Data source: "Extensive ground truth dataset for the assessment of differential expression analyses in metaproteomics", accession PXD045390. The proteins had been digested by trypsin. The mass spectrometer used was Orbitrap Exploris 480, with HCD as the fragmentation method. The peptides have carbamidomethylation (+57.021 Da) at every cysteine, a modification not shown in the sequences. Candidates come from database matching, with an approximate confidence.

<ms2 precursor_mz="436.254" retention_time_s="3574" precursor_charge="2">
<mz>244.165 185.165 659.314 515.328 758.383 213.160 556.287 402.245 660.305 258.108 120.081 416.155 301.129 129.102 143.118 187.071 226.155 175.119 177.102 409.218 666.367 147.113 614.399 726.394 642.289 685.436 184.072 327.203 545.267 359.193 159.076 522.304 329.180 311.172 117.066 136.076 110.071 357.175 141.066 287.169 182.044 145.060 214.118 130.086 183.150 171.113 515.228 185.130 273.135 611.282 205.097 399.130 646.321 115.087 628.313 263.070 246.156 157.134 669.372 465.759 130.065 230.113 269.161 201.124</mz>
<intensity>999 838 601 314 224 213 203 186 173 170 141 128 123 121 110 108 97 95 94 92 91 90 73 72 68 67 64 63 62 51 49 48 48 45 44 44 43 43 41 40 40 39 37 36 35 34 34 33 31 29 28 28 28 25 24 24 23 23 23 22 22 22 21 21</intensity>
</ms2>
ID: ADAVIGGLR - 0.99
PTMs: none
Molecular formula: C37H66N12O12
Share of listed intensity explained: 17%
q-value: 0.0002
Measured neutral mass: 870.493 Da
Order not shown by the fragments: A1-D2, G6-L8
Labelled peaks: 159.08 [a2]; 175.12 [y1]; 187.07 [b2]; 230.11 [a3]; 258.11 [b3]; 329.18 [a4]; 357.18 [b4]; 402.25 [y4]; 515.33 [y5]; 614.40 [y6]; 685.44 [y7]
Probable co-eluting peptide: LVNWDPK, 2+, precursor 436.24. Ions: 147.11 [y1]; 213.16 [b2]; 244.17 [y2]; 327.20 [b3]; 359.19 [y3]; 545.27 [y4]; 628.31 [b5]; 659.31 [y5]; 758.38 [y6]